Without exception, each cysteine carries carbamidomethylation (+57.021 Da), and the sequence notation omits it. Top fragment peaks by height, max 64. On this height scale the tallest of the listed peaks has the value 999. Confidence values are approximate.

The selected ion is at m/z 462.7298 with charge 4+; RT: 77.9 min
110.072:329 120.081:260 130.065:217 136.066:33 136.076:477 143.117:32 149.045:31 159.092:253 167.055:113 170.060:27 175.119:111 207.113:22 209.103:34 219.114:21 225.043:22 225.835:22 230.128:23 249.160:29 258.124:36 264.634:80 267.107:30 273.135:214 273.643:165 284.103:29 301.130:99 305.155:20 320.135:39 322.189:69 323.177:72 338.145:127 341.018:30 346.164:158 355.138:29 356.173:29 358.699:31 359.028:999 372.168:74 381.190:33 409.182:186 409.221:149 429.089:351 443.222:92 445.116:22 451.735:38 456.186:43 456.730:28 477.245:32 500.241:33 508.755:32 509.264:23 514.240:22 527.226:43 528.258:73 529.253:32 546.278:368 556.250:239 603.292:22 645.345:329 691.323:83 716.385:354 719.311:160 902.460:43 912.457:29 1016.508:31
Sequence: AEHAFYLNWAVHSFR
Chance of being right: 99%
Modified residues: none; Formula: C88H118N24O21; Precursor mass error: -0.1 ppm; Intensity explained: 67%; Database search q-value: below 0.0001; From protein: 5-methyltetrahydropteroyltriglutamate--homocysteine S-methyltransferase (ER69, A0A3Q7ILD3); Position in protein: 618-632; Residues whose order the peaks leave open: A1-H3
What each peak is: 110.07 imm(H), 120.08 imm(F), 136.08 imm(Y), 159.09 imm(W), 175.12 y1+, 209.10 internal HA, 219.11 internal AF, 230.13 internal WA-CO, 258.12 internal WA, 264.63 y4-H2O++, 267.11 internal EH, 273.14 internal NW-CO, 273.64 y4++, 301.13 internal NW, 320.14 b3-H2O+, 322.19 y2+, 323.18 y5++, 338.15 b3+, 356.17 internal HAF, 358.70 y6++, 372.17 internal NWA, 381.19 a4+, 409.18 b4+, 409.22 y3+, 443.22 y7-NH3++, 451.74 y7++, 500.24 y8-NH3++, 508.76 y8++, 528.26 a5+, 529.25 y4-NH3+, 546.28 y4+, 556.25 b5+, 645.35 y5+, 691.32 a6+, 716.39 y6+, 719.31 b6+, 902.46 y7+, 1016.51 y8+

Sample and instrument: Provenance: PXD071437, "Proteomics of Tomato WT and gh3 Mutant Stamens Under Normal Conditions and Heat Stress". Source organism: Solanum lycopersicum. Experimental condition: strain: Micro-Tom; material: stamens from 10 mm floral buds. Protease used: trypsin. Instrument used: Q Exactive.